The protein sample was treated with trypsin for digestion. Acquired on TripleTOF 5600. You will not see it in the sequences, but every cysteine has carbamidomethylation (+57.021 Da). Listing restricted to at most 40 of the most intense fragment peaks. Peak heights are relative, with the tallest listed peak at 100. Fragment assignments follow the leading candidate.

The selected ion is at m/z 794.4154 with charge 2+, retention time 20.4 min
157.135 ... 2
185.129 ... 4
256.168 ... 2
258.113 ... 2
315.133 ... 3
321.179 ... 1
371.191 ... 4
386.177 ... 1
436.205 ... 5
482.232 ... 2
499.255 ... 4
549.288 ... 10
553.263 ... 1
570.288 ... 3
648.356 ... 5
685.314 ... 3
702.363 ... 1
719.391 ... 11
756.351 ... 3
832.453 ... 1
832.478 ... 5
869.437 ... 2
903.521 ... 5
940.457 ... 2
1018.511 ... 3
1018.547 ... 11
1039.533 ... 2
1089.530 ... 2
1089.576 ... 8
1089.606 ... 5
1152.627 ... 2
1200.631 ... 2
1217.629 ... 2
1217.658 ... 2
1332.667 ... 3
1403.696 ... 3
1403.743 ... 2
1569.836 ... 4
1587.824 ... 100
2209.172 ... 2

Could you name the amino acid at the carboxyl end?
Lysine (K).

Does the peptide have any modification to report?
Nope.

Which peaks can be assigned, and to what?
y3 +SSK: 321.179
y4 +D: 436.205
y5 +L: 549.288
y6 +V: 648.356
y7 +A: 719.391
y8 +I: 832.478
y9 +A: 903.521
y10 +D: 1018.547
y11 +A: 1089.576
y12 +Q: 1217.629
y13 +D: 1332.667
y14 +A: 1403.696
y14²⁺: 702.363
b2 +LA: 185.129
b3 +A: 256.168
b4 +D: 371.191
b5 +Q: 499.255
b6 +A: 570.288
b7 +D: 685.314
b8 +A: 756.351
b9 +I: 869.437
b10 +A: 940.457
b11 +V: 1039.533
b12 +L: 1152.627
y12-NH3: 1200.631
b5-NH3: 482.232
b6-NH3: 553.263
a2: 157.135
p: 1587.824
int ADQ: 315.133

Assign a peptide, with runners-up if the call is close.
LAADQADAIAVLDSSK (0.99)

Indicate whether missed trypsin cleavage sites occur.
There are none.